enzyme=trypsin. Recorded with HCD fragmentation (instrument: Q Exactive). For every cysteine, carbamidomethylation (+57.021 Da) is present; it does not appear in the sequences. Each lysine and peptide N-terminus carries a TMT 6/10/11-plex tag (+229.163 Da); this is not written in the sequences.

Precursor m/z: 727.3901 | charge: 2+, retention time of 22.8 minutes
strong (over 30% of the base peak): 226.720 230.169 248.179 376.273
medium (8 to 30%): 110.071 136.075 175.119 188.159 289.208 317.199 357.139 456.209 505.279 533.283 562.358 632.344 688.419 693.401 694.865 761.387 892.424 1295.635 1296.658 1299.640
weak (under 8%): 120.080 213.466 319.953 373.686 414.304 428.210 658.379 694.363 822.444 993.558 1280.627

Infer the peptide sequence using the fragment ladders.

Converting the precursor at m/z 727.3901 (2+) to neutral mass gives 1452.766 Da.

The y series is read from the C-terminus and starts from water plus a proton (19.018):
y1 376.273: +357.255 = K(+229.16)
y2 562.358: +186.085 = W
y3 693.401: +131.043 = M
y4 822.444: +129.043 = E
Last y -> MH+ (whole peptide): 631.33 = a gap (residues unknown)

b fragments, read from the N-terminus, starting with one proton (1.007):
b1 317.199: +316.192 = S with the terminal +229.16
b3 533.283: +216.084 = tentatively D + T, or E + S, order unknown
b4 632.344: +99.061 = V
b5 761.387: +129.043 = E
b6 892.424: +131.037 = M
(MH+ - H2O) less the final b ion: 543.34 = tentatively K(+229.16) + W, order unknown

Partial sequence: S[216.084]VEMWK.

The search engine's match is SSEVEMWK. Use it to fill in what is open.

SE accounts for the 216.084 gap (calc. 216.075).
Whole peptide: calculated 1452.769 Da, measured 1452.766.

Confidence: 0.99
Peak labels: 230.169 is intact tag; 289.208 is a1; 317.199 is b1; 376.273 is y1; 505.279 is a3; 533.283 is b3; 562.358 is y2; 632.344 is b4; 693.401 is y3; 761.387 is b5; 822.444 is y4; 892.424 is b6